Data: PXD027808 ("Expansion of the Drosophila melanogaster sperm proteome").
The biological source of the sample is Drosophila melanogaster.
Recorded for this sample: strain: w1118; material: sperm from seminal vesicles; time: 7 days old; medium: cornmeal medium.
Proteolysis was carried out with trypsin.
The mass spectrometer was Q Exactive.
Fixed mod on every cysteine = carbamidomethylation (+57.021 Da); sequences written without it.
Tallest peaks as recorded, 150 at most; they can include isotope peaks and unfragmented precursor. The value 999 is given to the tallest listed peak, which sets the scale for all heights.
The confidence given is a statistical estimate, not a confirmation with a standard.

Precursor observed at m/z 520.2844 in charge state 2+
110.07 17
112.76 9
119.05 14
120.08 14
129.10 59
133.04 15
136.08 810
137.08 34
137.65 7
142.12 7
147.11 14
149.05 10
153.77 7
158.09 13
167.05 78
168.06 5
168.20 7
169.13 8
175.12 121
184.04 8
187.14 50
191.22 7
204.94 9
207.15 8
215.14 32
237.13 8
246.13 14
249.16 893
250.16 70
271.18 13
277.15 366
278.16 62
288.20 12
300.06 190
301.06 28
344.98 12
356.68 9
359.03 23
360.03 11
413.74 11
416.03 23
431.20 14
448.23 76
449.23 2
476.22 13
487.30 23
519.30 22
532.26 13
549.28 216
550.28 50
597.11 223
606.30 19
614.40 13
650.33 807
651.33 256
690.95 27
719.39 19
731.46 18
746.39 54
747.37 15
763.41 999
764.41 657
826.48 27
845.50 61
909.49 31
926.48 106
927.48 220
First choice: LYITTCLR (99%)
Modified residues: only the fixed ones
Formula: C46H78N12O13S
Theoretical neutral mass: 1038.5532 Da
Precursor mass error: +1.0 ppm
Bond coverage: 7 of 7
Protein match: Dynein, axonemal, heavy chain 3, isoform D (Dnah3, Q9VZ77)
Protein's organism: Drosophila melanogaster
Neutral mass: 1038.554 Da
Stretches of unproven order: none
Fragment assignments:
133.04  imm. C(cam)
136.08  imm. Y
137.08  imm. Y isotope
158.09  y(1)-NH3
175.12  y(1)
187.14  internal-IT-CO
215.14  internal-IT
249.16  a(2)
250.16  a(2) isotope
271.18  y(2)-NH3
277.15  b(2)
278.16  b(2) isotope
288.20  y(2)
431.20  y(3)-NH3
448.23  y(3)
449.23  y(3) isotope
532.26  y(4)-NH3
549.28  y(4)
550.28  y(4) isotope
650.33  y(5)
651.33  y(5) isotope
746.39  y(6)-NH3
763.41  y(6)
764.41  y(6) isotope
926.48  y(7)